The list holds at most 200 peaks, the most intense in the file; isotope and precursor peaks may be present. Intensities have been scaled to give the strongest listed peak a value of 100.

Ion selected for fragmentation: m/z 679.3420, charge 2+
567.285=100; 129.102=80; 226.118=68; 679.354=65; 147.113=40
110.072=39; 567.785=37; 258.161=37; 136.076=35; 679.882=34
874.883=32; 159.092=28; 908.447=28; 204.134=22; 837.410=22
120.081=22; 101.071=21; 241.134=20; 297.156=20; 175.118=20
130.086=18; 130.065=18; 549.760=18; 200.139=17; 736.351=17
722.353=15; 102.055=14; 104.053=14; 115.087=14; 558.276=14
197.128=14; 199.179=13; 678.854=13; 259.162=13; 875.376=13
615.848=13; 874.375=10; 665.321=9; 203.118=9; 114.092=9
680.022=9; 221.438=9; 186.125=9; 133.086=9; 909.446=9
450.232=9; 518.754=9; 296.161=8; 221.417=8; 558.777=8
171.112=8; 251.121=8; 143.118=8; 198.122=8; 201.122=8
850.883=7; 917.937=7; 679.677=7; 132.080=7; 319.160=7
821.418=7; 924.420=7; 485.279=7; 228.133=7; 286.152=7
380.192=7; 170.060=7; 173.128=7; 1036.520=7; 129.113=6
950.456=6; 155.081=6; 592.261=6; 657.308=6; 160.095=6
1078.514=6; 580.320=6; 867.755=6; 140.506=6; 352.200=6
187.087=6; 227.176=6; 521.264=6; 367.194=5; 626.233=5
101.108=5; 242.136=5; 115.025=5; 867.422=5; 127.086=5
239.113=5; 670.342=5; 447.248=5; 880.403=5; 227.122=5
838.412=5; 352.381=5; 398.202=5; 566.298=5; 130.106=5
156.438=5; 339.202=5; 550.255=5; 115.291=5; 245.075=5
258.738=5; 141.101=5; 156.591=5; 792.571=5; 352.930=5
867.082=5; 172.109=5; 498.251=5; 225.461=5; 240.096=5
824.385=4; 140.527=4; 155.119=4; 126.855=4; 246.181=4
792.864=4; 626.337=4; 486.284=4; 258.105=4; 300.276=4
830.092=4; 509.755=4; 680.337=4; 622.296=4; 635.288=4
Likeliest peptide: (-17.03)-QIPQATASMKDGK (99%)
Modified residues: cyclisation to pyroglutamate on the N-terminus | Precursor mass error: -1.0 ppm | Cleavages seen: 10 of 12 | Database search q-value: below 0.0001 | Organism: Homo sapiens | Neutral mass: 1356.669 Da | Order taken from the database: Q1-I2, S8-M9
Peak identities: y11++ (567.285), y1-H2O (129.102), y1 (147.113), y11++ isotope (567.785), y9 (908.447), y2 (204.134), y8 (837.410), Imm-Q (101.071), internal PQA (297.156), y1-NH3 (130.086), y7 (736.351), Imm-M (104.053), y11-H2O++ (558.276), a2 (197.128), y6 (665.321), y2-H2O (186.125), y9 isotope (909.446), b4 (450.232), y10++ (518.754), y11-H2O++ isotope (558.777), y3 (319.160), y10 (1036.520), b5 (521.264), Imm-K (101.108), parent-H2O++ (670.342), y4 (447.248), y8 isotope (838.412), internal PQAT (398.202), internal IPQ (339.202), y10-H2O++ (509.755)

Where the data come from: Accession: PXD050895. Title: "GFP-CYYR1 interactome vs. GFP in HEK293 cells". The biological material was derived from Homo sapiens. Proteolysis was carried out with trypsin. Fragment spectra were generated by HCD and measured on Q Exactive HF-X.